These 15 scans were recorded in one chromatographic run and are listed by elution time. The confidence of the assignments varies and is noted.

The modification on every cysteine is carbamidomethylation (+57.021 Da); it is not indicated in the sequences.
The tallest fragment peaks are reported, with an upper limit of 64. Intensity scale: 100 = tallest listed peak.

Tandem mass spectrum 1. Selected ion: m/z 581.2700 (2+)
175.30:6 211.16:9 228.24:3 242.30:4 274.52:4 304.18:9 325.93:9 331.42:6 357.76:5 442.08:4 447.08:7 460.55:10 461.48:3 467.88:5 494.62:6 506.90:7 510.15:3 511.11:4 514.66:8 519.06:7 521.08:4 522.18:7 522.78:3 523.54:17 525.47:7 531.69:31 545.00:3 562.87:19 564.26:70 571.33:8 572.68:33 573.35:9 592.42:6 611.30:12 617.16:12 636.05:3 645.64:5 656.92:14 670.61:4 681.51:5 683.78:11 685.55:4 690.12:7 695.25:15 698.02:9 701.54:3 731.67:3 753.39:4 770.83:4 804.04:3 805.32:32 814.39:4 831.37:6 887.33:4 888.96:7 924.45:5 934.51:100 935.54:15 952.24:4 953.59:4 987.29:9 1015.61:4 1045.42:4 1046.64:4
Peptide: VQECNAEGVR
Confidence: 99%
Elemental formula: C45H76N16O18S
Calculated monoisotopic mass: 1160.5244 Da
Measured neutral mass: 1160.525 Da
Cleavage: one end was not made by the enzyme
Peak identities:
y1: 175.30
b2-NH3: 211.16
b2: 228.24
y3: 331.42
y4: 460.55
y4 M+1: 461.48
y8++: 467.88
y9++ or y5: 531.69
p-H2O++: 572.68
y7: 805.32
b7-NH3: 814.39
b7: 831.37
y8: 934.51
y8 M+1: 935.54
b9: 987.29

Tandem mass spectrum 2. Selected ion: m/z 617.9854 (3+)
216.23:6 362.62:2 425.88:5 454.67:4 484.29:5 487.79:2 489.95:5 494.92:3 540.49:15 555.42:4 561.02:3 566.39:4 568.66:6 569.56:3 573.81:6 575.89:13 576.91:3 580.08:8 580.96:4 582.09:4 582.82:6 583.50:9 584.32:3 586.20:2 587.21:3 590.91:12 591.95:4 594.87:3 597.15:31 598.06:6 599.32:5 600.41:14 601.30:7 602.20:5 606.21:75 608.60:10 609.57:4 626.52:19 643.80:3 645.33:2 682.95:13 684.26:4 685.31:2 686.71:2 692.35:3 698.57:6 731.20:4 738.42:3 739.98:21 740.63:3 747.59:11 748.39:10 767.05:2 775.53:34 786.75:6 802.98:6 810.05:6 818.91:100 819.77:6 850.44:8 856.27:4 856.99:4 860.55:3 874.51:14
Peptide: NTSANITATKPM[Oxidation]TASTVK
Confidence: 99%
Elemental formula: C76H134N22O29S
Calculated monoisotopic mass: 1850.9408 Da
Species: Acetobacterium wieringae
Measured neutral mass: 1850.934 Da
Cleavage: one end was not made by the enzyme
Peak identities:
b2: 216.23
y10++: 540.49
y11++: 575.89
y6: 606.21
y12++: 626.52
y13++: 682.95
y14++: 739.98
y15++: 775.53
y16++: 818.91
y8: 850.44
b9: 874.51

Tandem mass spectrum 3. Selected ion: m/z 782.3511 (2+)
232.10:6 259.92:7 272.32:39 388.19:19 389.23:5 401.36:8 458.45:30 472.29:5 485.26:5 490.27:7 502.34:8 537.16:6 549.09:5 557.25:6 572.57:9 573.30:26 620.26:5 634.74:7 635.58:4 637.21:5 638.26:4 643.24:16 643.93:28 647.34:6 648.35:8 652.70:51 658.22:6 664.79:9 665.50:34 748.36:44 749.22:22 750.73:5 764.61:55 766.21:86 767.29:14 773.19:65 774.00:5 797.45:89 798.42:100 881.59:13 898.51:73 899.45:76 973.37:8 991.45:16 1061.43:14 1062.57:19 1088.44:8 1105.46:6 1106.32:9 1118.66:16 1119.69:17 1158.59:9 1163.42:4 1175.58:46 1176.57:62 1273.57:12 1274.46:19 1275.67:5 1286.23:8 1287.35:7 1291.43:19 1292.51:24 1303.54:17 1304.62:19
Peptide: CVQGGYTPQN[Deamidated]GEPR
Confidence: 98%
Elemental formula: C64H98N20O24S
Calculated monoisotopic mass: 1562.6784 Da
Species: Anaerotignum neopropionicum
Measured neutral mass: 1562.688 Da
Peak identities:
a2: 232.10
y2: 272.32
b3: 388.19
b3 M+1: 389.23
y3: 401.36
y4: 458.45
b5-NH3: 485.26
b5: 502.34
y5: 573.30
a6: 637.21
y12-H2O++: 643.93
b6-H2O: 647.34
b6-NH3: 648.35
y12++: 652.70
b6: 665.50
b7-H2O: 748.36
b7-H2O M+1: 749.22
p-H2O++: 773.19
y7: 798.42
y8: 899.45
b9-H2O: 973.37
b9: 991.45
y9: 1062.57
b10-H2O: 1088.44
y10: 1119.69
y11-H2O: 1158.59
b11: 1163.42
y11: 1176.57
b12-H2O: 1274.46
b12: 1292.51
y12: 1304.62

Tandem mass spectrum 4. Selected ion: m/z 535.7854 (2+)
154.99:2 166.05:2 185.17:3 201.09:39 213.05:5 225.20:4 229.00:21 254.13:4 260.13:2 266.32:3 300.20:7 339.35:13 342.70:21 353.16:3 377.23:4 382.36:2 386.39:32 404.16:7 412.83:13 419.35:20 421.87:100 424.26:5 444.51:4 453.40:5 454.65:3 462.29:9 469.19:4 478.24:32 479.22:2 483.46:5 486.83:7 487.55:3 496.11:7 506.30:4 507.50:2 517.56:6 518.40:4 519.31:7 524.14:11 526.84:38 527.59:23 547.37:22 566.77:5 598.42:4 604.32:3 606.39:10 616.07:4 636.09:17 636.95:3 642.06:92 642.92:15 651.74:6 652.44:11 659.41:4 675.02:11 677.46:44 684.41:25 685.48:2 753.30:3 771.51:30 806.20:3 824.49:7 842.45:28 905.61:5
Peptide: DIASHKPGVF
Confidence: 99%
Elemental formula: C49H75N13O14
Calculated monoisotopic mass: 1069.5556 Da
Species: Anaerotignum neopropionicum
Measured neutral mass: 1069.556 Da
Cleavage: one end was not made by the enzyme
Peak identities:
y1: 166.05
a2: 201.09
b2: 229.00
b3: 300.20
y6++: 342.70
y7++: 386.39
y8-H2O++: 412.83
y4: 419.35
y8++: 421.87
y9++: 478.24
b5-H2O: 506.30
b5: 524.14
p-H2O++: 526.84
y5: 547.37
b6: 652.44
y6: 684.41
y6 M+1: 685.48
y7: 771.51
y8-H2O: 824.49
y8: 842.45
b9: 905.61

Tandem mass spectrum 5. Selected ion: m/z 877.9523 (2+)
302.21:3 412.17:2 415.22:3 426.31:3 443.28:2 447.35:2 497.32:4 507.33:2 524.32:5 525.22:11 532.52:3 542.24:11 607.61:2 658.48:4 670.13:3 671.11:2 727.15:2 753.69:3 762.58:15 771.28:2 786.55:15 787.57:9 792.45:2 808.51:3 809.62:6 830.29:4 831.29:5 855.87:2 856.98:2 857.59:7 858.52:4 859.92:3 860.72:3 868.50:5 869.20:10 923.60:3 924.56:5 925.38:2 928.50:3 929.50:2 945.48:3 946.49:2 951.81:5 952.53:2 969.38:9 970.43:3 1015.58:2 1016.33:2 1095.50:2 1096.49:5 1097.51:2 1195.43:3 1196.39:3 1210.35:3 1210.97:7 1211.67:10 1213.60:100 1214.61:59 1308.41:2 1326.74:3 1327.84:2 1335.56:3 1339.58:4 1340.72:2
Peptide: VNGSAIPTSAAPEITNGR
Confidence: 99%
Elemental formula: C73H123N23O27
Calculated monoisotopic mass: 1753.8959 Da
Species: Anaerotignum neopropionicum
Measured neutral mass: 1753.890 Da
Cleavage: one end was not made by the enzyme
Peak identities:
b5-NH3: 412.17
b6-H2O: 524.32
b6-NH3: 525.22
b6: 542.24
y16-H2O++: 762.58
y7: 786.55
y7 M+1: 787.57
y8: 857.59
y8 M+1: 858.52
p-H2O++: 869.20
y9: 928.50
y9 M+1: 929.50
b11-NH3: 952.53
b11: 969.38
b11 M+1: 970.43
y12: 1213.60
y12 M+1: 1214.61
y13: 1326.74
y13 M+1: 1327.84

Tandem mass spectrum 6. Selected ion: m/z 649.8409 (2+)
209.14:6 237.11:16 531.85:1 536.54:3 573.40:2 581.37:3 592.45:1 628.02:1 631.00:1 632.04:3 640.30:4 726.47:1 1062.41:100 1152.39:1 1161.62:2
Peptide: HVPYNDIEALK
Confidence: 90%
Elemental formula: C59H91N15O18
Calculated monoisotopic mass: 1297.6667 Da
Measured neutral mass: 1297.667 Da
Cleavage: one end was not made by the enzyme
Peak identities:
a2: 209.14
b2: 237.11
y5: 573.40
y10++: 581.37
y9: 1062.41
y10: 1161.62

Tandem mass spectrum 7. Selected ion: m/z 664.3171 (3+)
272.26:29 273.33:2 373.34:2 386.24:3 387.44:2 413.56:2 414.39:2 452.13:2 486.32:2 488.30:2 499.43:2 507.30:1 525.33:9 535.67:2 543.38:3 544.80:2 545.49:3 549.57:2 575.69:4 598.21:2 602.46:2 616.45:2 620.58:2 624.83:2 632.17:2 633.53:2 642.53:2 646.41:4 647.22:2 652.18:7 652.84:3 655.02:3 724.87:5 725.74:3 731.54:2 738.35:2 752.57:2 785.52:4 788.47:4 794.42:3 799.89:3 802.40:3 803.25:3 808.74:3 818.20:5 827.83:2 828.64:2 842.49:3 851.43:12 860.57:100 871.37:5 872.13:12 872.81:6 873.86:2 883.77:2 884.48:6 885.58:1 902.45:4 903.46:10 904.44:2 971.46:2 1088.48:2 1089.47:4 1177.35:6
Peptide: EKN[Deamidated]GLPYVSVDGDQTDPR
Confidence: 95%
Elemental formula: C84H131N23O33
Calculated monoisotopic mass: 1989.9280 Da
Species: Anaerotignum neopropionicum
Measured neutral mass: 1989.929 Da
Peak identities:
y2: 272.26
b3: 373.34
b5-H2O: 525.33
b5: 543.38
b11++: 602.46
y13++: 724.87
b14++: 752.57
b7-H2O: 785.52
y7: 788.47
b16-H2O++: 851.43
b16++: 860.57
b8-H2O: 884.48
b8-H2O M+1: 885.58
b8: 902.45
y8: 903.46
y8 M+1: 904.44
y10: 1089.47

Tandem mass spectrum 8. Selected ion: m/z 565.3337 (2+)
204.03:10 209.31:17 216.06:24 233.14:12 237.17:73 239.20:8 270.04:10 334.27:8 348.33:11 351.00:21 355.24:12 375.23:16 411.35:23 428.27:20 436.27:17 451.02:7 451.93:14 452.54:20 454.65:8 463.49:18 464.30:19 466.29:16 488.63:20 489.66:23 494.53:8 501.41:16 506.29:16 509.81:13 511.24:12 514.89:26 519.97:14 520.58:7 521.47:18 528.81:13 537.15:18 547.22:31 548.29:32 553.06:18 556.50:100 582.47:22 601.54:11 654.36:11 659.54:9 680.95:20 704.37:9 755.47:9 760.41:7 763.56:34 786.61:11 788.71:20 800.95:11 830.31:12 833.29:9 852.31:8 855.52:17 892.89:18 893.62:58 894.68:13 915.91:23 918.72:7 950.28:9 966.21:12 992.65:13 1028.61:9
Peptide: ITEGQIILSR
Confidence: 65%
Measured neutral mass: 1128.653 Da
Peak identities:
y3: 375.23
b5-H2O: 511.24
p-H2O++: 556.50
y5: 601.54
b7: 755.47
y7: 786.61

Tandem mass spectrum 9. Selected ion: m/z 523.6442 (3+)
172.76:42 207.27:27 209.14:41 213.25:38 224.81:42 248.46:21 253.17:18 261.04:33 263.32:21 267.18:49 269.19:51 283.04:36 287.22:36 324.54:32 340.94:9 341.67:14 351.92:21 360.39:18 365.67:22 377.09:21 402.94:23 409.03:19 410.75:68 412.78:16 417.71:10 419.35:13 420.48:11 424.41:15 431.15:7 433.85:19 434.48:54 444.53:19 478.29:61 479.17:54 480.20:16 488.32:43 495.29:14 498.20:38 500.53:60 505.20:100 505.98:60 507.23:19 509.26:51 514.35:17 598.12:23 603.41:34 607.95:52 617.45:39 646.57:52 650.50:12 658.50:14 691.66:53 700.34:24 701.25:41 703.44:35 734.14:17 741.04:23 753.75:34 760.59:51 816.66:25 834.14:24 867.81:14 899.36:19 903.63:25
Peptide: VALREPSLGPVFGVK
Confidence: 50%
Measured neutral mass: 1567.911 Da
Peak identities:
b7++: 377.09
y8++: 409.03
b8++: 433.85
y6: 646.57
y13++: 700.34
y7: 703.44
y8: 816.66
y9: 903.63

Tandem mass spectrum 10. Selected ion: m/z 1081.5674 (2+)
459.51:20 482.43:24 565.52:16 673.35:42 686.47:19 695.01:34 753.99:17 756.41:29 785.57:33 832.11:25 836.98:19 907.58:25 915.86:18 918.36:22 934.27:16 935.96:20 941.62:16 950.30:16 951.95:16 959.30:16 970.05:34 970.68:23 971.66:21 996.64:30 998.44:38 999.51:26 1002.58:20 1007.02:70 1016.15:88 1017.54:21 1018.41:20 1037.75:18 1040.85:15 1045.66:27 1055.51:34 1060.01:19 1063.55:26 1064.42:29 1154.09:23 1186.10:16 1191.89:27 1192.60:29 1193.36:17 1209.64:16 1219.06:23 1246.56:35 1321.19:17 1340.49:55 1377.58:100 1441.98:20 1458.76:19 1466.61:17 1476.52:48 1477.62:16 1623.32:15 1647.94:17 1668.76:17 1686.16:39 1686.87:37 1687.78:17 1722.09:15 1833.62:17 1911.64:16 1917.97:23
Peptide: LSKFPIVGQPTGDTCASASIL
Confidence: 99%
Elemental formula: C95H156N24O31S
Calculated monoisotopic mass: 2161.1089 Da
Species: Anaerotignum neopropionicum
Measured neutral mass: 2161.120 Da
Cleavage: one end was not made by the enzyme
Peak identities:
b6: 686.47
b7: 785.57
b16++: 836.98
b9: 970.68
b20++ or y20-H2O++: 1016.15
y12: 1192.60
b13: 1340.49
y14: 1377.58
b14: 1441.98
y15-H2O: 1458.76
y15: 1476.52
y15 M+1: 1477.62
y17-H2O: 1668.76
y17: 1686.87
y17 M+1: 1687.78
b19: 1917.97

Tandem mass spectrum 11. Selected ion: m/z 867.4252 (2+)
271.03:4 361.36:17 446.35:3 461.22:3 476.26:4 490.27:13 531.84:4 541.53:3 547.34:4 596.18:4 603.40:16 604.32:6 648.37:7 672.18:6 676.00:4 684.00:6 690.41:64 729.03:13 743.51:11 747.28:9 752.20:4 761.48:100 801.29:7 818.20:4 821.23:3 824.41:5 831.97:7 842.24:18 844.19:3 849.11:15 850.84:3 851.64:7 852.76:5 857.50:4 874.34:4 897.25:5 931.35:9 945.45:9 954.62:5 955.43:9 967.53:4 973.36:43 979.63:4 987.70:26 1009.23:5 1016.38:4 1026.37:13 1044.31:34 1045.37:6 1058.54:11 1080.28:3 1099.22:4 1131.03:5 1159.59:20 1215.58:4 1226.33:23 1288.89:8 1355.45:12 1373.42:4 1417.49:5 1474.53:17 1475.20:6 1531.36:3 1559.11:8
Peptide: VCGEETALIASLEGER
Confidence: 99%
Elemental formula: C71H120N20O28S
Calculated monoisotopic mass: 1732.8302 Da
Measured neutral mass: 1732.836 Da
Cleavage: one end was not made by the enzyme
Peak identities:
y3: 361.36
b4: 446.35
y4: 490.27
a5: 547.34
y5: 603.40
y5 M+1: 604.32
a6: 648.37
y6: 690.41
y14-H2O++: 729.03
y7-H2O: 743.51
b7: 747.28
y7: 761.48
y15++: 818.20
b8-H2O: 842.24
y8-NH3: 857.50
a9: 945.45
b9-H2O: 955.43
b9: 973.36
y9: 987.70
b10-H2O: 1026.37
b10: 1044.31
b10 M+1: 1045.37
y10: 1058.54
y11: 1159.59
y12: 1288.89
y14: 1474.53

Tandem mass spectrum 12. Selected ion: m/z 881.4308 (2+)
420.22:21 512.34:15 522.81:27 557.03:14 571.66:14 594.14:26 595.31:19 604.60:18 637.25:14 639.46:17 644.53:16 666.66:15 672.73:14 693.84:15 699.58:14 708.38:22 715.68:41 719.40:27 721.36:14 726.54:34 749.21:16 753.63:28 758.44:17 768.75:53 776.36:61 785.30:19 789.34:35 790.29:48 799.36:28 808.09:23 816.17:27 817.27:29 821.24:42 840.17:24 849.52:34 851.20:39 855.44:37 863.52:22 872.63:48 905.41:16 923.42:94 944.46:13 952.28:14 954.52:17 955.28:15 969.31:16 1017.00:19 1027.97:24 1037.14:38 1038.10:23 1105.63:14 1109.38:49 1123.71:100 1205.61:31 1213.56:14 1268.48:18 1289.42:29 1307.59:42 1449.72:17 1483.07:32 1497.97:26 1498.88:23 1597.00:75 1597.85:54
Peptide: ALAAQALSIFGDHSDVM[Oxidation]
Confidence: 99%
Elemental formula: C76H120N20O26S
Calculated monoisotopic mass: 1760.8403 Da
Species: Anaerotignum neopropionicum
Measured neutral mass: 1760.847 Da
Cleavage: one end was not made by the enzyme
Peak identities:
b7: 639.46
b8-H2O: 708.38
y6: 719.40
b8: 726.54
y7-H2O: 758.44
y7: 776.36
y15++: 789.34
p-H2O++: 872.63
y8-H2O: 905.41
y8: 923.42
y10-H2O: 1105.63
y10: 1123.71
y12: 1307.59
b15: 1497.97
b15 M+1: 1498.88
b16: 1597.00
b16 M+1: 1597.85

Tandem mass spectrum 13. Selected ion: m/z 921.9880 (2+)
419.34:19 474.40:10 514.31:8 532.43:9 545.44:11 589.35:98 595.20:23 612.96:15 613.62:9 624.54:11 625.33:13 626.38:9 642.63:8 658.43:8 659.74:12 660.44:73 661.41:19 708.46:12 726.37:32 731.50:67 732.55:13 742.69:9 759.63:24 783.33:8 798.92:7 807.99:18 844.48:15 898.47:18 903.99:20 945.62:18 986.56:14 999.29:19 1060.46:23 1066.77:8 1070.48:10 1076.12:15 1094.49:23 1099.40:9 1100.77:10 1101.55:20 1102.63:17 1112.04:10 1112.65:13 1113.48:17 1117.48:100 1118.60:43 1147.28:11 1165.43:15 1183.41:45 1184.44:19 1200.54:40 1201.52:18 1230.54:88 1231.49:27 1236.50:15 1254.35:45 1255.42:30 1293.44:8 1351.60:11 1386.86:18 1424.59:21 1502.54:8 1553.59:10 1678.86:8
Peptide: EVLDGVLGDTLAAGLEDR
Confidence: 90%
Elemental formula: C78H131N21O30
Calculated monoisotopic mass: 1841.9371 Da
Species: Anaerotignum neopropionicum
Measured neutral mass: 1841.961 Da
Cleavage: one end was not made by the enzyme
Peak identities:
y3: 419.34
b5 or y4-H2O: 514.31
y4: 532.43
y5: 589.35
b6-H2O: 595.20
y6: 660.44
y6 M+1: 661.41
b7-H2O: 708.46
b7: 726.37
y7: 731.50
y7 M+1: 732.55
b8: 783.33
y16-H2O++: 798.92
y16++: 807.99
y8: 844.48
b9: 898.47
y9: 945.62
b10: 999.29
y10: 1060.46
b11-H2O: 1094.49
y11-H2O: 1099.40
b11: 1112.65
y11: 1117.48
y11 M+1: 1118.60
b12-H2O: 1165.43
b12: 1183.41
b12 M+1: 1184.44
y12: 1230.54
y12 M+1: 1231.49
b13-H2O: 1236.50
b13: 1254.35
b13 M+1: 1255.42
b14-H2O: 1293.44
y14: 1386.86
b15: 1424.59
b16: 1553.59

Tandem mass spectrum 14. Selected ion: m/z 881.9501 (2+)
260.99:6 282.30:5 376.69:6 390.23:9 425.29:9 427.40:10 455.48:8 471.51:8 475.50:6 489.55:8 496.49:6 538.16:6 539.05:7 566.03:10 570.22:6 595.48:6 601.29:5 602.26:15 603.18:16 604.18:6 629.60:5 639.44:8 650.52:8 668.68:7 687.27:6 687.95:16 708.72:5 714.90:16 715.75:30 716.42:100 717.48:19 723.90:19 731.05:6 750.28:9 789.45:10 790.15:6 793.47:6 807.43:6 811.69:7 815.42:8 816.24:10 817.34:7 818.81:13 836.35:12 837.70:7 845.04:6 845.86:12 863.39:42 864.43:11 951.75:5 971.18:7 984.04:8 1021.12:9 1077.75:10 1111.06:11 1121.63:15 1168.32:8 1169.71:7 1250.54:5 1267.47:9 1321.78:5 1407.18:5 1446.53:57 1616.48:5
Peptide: NAMPVEGVEQLVAFMK
Confidence: 99%
Elemental formula: C78H127N19O23S2
Calculated monoisotopic mass: 1761.8794 Da
Species: Anaerotignum neopropionicum
Measured neutral mass: 1761.886 Da
Cleavage: one end was not made by the enzyme
Peak identities:
y2-NH3: 260.99
y3: 425.29
y13-H2O++: 714.90
y13++: 723.90
y14++: 789.45
y7: 836.35
y10: 1121.63
b11: 1168.32
b12: 1267.47
y13: 1446.53
b15: 1616.48

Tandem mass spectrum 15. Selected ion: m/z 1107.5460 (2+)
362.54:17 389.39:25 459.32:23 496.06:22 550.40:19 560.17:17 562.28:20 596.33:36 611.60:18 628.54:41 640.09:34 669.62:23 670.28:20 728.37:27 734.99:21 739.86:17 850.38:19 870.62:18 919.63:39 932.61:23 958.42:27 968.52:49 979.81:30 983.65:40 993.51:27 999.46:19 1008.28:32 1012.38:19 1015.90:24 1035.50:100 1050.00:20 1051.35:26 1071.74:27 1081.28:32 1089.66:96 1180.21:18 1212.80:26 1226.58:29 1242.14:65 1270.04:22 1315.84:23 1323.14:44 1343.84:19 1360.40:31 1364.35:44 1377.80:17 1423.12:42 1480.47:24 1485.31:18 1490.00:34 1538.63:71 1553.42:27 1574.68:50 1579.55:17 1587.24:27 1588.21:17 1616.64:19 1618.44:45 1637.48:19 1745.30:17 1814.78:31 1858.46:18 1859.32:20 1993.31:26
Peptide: IIGQEVPIM[Oxidation]SFEEEPVSFF
Confidence: 35%
Measured neutral mass: 2213.077 Da
Peak identities:
y5: 596.33
b6: 640.09
b8: 850.38
b12: 1360.40
y11: 1364.35
y13: 1574.68
b14: 1618.44
b16: 1814.78

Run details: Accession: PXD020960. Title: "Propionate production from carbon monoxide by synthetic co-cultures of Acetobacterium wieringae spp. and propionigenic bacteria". Organisms in this study: Acetobacterium wieringae and Anaerotignum neopropionicum DSM 3847. The sample: strain: Acetobacterium wieringae strain JM + Anaerotignum neopropionicum DSM 3847; material: cell pellet; treatment: carbon monoxide with 20 mM acetate; medium: basal medium with 1 mM formate, 0.1 g/L yeast extract, 20 mM acetate, CO/N2/CO2 (50:30:20) headspace; time: day 15; extract: SDS lysate, in-gel trypsin digest; fraction: gel slice 1. enzyme=trypsin. Spectra were recorded on LTQ Orbitrap using CID fragmentation. MS2 resolution: low (0.5 m/z tolerance).